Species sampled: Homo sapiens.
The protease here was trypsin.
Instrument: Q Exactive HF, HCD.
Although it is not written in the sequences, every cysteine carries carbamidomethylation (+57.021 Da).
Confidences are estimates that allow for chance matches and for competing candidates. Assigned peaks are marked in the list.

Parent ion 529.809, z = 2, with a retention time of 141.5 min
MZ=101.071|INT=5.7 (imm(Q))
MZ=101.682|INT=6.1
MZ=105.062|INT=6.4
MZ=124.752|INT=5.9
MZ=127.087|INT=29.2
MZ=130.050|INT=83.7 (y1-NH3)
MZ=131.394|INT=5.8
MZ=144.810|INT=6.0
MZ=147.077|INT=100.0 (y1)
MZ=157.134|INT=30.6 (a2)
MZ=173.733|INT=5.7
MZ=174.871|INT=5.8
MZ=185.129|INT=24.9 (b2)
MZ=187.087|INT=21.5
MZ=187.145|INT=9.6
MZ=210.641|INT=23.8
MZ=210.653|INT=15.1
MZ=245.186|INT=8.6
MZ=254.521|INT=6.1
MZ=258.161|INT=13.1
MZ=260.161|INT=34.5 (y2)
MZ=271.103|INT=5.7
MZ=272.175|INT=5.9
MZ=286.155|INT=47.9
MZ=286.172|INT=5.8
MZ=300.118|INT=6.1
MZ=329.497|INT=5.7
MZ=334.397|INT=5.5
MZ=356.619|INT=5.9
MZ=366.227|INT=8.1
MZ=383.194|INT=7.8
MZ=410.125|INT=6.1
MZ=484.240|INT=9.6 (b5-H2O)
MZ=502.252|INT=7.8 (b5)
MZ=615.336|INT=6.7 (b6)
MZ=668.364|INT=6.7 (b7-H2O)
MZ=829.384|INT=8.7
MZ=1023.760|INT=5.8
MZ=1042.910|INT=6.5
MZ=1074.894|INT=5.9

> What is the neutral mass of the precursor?
Evaluating 2 × (m/z − 1.00728) gives 1057.603 Da.

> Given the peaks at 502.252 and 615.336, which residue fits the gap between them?
Observed 113.084, residue mass 113.084, matched to leucine or isoleucine (L/I).

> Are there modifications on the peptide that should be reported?
Modifications to report: none.

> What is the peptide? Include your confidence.
1. ALTSEIALLQ	near certain, 99%